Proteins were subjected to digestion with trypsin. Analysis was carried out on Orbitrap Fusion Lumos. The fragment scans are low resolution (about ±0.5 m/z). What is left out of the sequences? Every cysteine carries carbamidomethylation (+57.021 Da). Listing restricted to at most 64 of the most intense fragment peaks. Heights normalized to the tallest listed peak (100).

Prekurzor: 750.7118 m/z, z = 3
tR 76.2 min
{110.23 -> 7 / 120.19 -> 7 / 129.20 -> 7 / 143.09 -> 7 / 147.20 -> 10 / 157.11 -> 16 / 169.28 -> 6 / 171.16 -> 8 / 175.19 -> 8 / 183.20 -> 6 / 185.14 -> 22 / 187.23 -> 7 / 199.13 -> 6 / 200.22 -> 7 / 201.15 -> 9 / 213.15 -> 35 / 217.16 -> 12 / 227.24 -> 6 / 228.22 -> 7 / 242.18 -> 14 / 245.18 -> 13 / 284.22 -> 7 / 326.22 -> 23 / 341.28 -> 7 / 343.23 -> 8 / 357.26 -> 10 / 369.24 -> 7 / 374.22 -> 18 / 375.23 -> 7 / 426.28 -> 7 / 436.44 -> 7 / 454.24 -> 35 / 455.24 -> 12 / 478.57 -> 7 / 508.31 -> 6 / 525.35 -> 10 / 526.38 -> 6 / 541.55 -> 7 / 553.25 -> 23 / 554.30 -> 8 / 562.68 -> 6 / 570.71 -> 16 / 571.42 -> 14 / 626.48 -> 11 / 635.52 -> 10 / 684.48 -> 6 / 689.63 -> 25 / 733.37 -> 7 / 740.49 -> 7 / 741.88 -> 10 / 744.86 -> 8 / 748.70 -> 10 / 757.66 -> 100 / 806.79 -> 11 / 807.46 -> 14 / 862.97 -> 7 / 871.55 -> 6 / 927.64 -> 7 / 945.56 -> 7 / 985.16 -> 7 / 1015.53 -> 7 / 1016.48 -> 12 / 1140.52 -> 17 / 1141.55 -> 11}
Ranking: {"IAPDLQVPFEPSHENMANLK": "very high, 99%"}
Chemical formula: C100H156N26O31S | Precursor error: -0.7 ppm | Intensity explained: 44% | Stretches of unproven order: I1-A2, L5-Q6, P8-F9, P11-A17, N18-L19
Peak labels: imm H = 110.23, imm F = 120.19, y1 = 147.20, a2 = 157.11, b2 = 185.14, y2-H2O = 242.18, y3-NH3 = 357.26, y3 = 374.22, y10++ = 570.71, y11-H2O++ = 626.48, y11++ = 635.52, y18+++ = 689.63, precursor-H2O+++ = 744.86, y13-H2O++ or y13-NH3++ = 748.70, y13++ = 757.66, y14++ = 806.79, y16++ = 927.64, y17++ = 985.16, y10 = 1140.52, y10 13C = 1141.55